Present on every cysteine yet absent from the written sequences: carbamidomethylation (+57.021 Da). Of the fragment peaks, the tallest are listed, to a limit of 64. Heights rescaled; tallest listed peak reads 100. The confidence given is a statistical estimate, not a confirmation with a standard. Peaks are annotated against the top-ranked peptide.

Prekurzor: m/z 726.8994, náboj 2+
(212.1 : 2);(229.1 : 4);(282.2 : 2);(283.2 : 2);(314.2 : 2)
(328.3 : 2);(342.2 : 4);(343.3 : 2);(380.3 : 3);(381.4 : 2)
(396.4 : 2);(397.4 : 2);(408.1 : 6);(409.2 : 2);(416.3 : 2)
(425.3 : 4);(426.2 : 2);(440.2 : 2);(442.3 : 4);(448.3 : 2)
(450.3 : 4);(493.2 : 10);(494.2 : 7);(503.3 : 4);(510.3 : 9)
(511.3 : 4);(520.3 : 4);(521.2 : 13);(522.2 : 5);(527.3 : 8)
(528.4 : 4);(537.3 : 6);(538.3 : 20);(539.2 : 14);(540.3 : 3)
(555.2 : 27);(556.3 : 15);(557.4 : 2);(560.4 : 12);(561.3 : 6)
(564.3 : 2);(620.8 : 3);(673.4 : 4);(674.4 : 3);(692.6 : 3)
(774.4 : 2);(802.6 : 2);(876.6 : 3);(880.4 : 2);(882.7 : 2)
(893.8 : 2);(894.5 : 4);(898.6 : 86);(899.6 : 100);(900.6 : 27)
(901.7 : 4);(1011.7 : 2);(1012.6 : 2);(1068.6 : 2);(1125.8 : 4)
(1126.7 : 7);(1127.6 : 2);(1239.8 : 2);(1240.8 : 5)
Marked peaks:
m/z 416.3: y3
m/z 503.3: y4
m/z 560.4: y5
m/z 673.4: y6
m/z 898.6: y8
m/z 1011.7: y9
m/z 1068.6: y10
m/z 1125.8: y11
m/z 1239.8: y12
m/z 442.3: b5
m/z 555.2: b6
m/z 425.3: b5-NH3
m/z 537.3: b6-H2O
m/z 538.3: b6-NH3
m/z 876.6: b9-NH3
m/z 527.3: a6
m/z 561.3: y5 isotope
Ranked matches:
* NVNGGIPQLGSLQR (99%)
Elemental formula: C61H105N21O20 | Cleavages seen: 9 of 13 | Organism: Sus scrofa

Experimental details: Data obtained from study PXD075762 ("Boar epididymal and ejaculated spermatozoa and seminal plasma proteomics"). organism=Sus scrofa domesticus. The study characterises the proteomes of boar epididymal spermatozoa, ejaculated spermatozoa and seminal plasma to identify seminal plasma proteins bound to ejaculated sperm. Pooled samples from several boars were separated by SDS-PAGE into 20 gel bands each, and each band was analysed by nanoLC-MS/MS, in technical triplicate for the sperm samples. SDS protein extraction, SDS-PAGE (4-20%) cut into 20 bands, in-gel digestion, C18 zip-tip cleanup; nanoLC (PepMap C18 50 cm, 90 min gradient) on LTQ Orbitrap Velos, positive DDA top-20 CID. Sample conditions: strain: Pietrain; material: epididymal spermatozoa; health: mature fertile; fraction: gel band 15; extract: SDS extraction, SDS-PAGE in-gel tryptic digest. Proteolytic enzyme: trypsin. The instrument was LTQ Orbitrap Velos, and the fragmentation method was CID. The fragment scans are low resolution (about ±0.5 m/z).